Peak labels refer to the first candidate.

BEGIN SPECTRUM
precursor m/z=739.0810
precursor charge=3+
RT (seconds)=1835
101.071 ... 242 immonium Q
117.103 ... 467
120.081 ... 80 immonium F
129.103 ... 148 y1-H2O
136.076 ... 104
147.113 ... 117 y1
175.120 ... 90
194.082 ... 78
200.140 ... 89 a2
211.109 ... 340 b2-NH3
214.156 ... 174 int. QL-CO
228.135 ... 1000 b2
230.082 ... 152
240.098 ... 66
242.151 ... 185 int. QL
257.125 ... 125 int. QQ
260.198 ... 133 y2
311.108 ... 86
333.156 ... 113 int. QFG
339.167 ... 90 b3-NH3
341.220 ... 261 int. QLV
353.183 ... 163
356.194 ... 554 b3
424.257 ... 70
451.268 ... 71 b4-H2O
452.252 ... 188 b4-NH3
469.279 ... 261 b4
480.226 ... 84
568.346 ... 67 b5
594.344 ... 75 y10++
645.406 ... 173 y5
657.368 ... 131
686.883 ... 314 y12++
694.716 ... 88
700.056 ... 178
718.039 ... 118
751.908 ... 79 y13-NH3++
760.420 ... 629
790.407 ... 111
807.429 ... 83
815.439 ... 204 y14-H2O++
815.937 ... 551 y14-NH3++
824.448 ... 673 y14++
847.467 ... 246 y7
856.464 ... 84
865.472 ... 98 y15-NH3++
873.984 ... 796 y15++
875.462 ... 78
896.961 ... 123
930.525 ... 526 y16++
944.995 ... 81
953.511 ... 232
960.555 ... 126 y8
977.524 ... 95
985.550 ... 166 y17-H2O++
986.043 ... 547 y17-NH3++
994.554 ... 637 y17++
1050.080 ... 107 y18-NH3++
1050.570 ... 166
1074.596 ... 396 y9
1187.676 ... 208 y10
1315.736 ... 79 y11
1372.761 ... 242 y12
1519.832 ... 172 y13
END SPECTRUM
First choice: VQQLVQFGQINLSDRTQLK
Certainty: 99%
Mods: none; Chemical formula: C97H163N29O30; Backbone bonds with an ion: 14 of 18; From protein: protein-glutamate O-methyltransferase (cheR-2, Q72AC1); Location: 205-223; Protein's organism: Nitratidesulfovibrio vulgaris; Observed mass: 2214.221 Da

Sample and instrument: Species listed for the study: Nitratidesulfovibrio vulgaris str. Hildenborough and Methanococcus maripaludis S2. Recorded for this sample: material: whole cells; medium: CCMA medium, anaerobic, 37 °C; time: stationary phase. Digest: trypsin. Mass spectrometer: Orbitrap Exploris 480. Fragmentation method: HCD.